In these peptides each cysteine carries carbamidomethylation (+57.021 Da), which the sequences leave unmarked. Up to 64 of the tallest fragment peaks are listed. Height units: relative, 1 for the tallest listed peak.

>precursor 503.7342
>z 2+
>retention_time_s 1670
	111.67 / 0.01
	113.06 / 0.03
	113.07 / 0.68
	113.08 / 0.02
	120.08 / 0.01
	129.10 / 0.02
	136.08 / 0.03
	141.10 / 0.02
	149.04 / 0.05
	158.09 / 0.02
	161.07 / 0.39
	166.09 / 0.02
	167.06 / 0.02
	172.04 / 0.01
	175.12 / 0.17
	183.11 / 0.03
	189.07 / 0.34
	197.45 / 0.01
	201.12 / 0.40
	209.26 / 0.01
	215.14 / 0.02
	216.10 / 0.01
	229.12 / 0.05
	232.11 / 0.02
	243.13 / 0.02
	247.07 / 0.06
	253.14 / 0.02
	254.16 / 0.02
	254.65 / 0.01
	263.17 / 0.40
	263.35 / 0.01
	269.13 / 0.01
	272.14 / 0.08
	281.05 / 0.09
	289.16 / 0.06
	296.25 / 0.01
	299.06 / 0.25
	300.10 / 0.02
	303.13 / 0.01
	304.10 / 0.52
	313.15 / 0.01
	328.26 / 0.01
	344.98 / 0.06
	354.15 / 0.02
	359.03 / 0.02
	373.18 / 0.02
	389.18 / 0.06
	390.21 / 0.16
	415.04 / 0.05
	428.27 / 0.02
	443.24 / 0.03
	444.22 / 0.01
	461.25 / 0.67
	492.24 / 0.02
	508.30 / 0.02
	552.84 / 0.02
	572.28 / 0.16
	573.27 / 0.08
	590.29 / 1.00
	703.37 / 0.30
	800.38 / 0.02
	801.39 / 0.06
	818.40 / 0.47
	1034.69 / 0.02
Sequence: GMDIEATNR
ID confidence: 0.99
Modifications: none
Formula: C39H67N13O16S
Intensity explained: 68%
Cleavages seen: 7 of 8
Source protein: Ankyrin repeat domain-containing protein 16 (ANKRD16, Q6P6B7)
Protein positions: 61-69
Species: Homo sapiens
Marked peaks:
175.12 y1 +R
289.16 y2 +N
390.21 y3 +T
461.25 y4 +A
590.29 y5 +E
703.37 y6 +I
818.40 y7 +D
189.07 b2 +GM
304.10 b3 +D
158.09 y1-NH3
272.14 y2-NH3
373.18 y3-NH3
443.24 y4-H2O
444.22 y4-NH3
572.28 y5-H2O
161.07 a2
201.12 internal-DI-CO
215.14 internal-IE-CO
216.10 internal-TN
229.12 internal-DI
243.13 internal-IE
247.07 internal-MD

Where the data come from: Source organism: Homo sapiens. Precursors were fragmented using HCD.